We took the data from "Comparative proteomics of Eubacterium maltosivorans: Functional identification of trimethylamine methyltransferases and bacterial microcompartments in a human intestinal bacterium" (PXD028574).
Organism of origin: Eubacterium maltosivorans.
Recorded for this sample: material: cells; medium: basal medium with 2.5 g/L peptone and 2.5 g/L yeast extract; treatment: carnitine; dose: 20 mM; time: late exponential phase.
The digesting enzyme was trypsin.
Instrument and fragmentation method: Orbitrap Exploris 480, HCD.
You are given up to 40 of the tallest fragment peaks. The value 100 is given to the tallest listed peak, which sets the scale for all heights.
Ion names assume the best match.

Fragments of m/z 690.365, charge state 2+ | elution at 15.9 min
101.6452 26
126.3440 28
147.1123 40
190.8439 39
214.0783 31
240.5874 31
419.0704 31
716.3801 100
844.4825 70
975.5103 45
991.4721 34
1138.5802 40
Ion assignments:
  147.1123 y1 +K
  716.3801 y6
  844.4825 y7 +K
  975.5103 y8 +M
  1138.5802 y9 +Y
  991.4721 b9
Top candidate: GAIYMKPETLEK, probability 0.99
PTMs: none
Matched intensity: 64%
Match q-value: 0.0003
Protein match: Cyclic pyranopterin monophosphate synthase (moaC, A0A4P9C3R7)
Measured neutral mass: 1378.715 Da
Order not fixed by the main ion series: G1-I3, P7-T9, L10-E11